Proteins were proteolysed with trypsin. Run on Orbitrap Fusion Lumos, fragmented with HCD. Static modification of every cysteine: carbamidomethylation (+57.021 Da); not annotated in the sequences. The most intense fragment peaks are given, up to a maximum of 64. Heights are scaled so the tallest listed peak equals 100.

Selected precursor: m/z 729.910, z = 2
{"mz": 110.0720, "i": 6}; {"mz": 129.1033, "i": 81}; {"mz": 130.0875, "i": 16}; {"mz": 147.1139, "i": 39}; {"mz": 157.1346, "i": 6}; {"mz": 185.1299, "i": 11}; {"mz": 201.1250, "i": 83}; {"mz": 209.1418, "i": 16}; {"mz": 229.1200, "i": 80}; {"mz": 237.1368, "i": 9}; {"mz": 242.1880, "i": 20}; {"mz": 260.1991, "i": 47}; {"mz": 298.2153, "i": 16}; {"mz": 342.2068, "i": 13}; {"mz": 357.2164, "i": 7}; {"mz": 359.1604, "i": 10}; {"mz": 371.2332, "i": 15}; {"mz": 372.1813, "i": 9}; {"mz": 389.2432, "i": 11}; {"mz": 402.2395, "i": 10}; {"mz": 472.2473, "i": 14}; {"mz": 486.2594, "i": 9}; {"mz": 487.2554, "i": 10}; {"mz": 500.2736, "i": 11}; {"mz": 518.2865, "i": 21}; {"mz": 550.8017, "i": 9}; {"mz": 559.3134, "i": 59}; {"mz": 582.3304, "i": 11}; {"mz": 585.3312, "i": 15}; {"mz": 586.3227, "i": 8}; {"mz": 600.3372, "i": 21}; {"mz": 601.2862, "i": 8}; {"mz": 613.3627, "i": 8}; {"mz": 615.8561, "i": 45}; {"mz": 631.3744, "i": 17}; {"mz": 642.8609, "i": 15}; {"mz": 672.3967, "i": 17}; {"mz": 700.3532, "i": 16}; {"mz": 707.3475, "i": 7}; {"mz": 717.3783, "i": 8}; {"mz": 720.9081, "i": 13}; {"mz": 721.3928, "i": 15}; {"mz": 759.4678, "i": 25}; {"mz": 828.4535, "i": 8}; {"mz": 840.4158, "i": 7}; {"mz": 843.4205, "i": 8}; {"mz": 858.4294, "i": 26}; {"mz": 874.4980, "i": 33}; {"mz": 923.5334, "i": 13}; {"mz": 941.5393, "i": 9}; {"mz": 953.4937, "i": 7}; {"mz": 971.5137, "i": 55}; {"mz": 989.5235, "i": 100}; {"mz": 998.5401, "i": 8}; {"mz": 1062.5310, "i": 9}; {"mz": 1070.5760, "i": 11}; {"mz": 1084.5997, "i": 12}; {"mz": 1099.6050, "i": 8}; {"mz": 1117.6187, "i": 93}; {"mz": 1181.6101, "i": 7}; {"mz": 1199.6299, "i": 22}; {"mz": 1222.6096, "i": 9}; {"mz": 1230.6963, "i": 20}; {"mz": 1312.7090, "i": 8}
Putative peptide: DLIKDDKIEELK
Posterior probability: 0.99
Modifications: none
Elemental formula: C64H111N15O23
Matched intensity: 82%
Backbone bonds with an ion: 11 of 11
Observed mass: 1457.805 Da
Residues whose order the peaks leave open: none
Explained peaks: y1-H2O 129.1033, y1-NH3 130.0875, y1 147.1139, a2 201.1250, b2 229.1200, y2-H2O 242.1880, y2 260.1991, b3 342.2068, int(IKD) 357.2164, int(KDD) 359.1604, y3-H2O 371.2332, int(IEE) 372.1813, y3 389.2432, int(IKDD) 472.2473, y8-H2O(2+) 486.2594, int(KDDK) 487.2554, y4-H2O 500.2736, y4 518.2865, y9-NH3(2+) 550.8017, y9(2+) 559.3134, b5 585.3312, y5-H2O 613.3627, y10(2+) 615.8561, y5 631.3744, y11(2+) 672.3967, b6 700.3532, prec-H2O(2+) 720.9081, prec-NH3(2+) 721.3928, y6 759.4678, b7 828.4535, y7 874.4980, b8-H2O 923.5334, b8 941.5393, y8-H2O 971.5137, y8 989.5235, b9 1070.5760, y9-H2O 1099.6050, y9 1117.6187, b10-H2O 1181.6101, b10 1199.6299, y10 1230.6963, b11 1312.7090